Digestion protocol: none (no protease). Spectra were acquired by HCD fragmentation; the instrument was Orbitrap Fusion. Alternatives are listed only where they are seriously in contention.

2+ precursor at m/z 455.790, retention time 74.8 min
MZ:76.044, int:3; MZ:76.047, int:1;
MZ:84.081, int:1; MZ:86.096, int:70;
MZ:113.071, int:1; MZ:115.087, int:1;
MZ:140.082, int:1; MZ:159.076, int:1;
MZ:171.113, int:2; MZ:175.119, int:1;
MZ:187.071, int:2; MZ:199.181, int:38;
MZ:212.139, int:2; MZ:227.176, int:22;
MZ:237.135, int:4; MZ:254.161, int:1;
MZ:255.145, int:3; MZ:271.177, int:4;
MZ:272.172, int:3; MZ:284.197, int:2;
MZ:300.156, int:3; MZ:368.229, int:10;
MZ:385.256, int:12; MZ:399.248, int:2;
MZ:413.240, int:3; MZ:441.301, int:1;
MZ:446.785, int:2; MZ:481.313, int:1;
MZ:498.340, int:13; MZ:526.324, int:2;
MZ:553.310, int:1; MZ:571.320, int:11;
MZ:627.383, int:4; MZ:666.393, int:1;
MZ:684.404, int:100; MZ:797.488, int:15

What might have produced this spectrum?
LLGELPRL
Posterior probability: 0.99
Alternative assignments: none found

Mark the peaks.
86.10 [immonium L/I]; 159.08 [GE-CO internal]; 171.11 [LG internal]; 187.07 [GE internal]; 199.18 [a2]; 227.18 [b2]; 254.16 [PR internal]; 271.18 [y2-NH3]; 284.20 [b3]; 300.16 [LGE internal]; 368.23 [y3-NH3]; 385.26 [y3]; 399.25 [y7(2+)]; 413.24 [b4]; 446.79 [precursor-H2O(2+)]; 481.31 [y4-NH3]; 498.34 [y4]; 526.32 [b5]; 627.38 [y5]; 666.39 [y6-H2O]; 684.40 [y6]; 797.49 [y7]

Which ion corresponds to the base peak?
mz=684.404; ion=y6; description=the last 6 residues (GELPRL), charge 1+

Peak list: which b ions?
b2, b3, b4 and b5.

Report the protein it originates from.
Complement decay-accelerating factor (CD55, P08174), residues 14 to 21.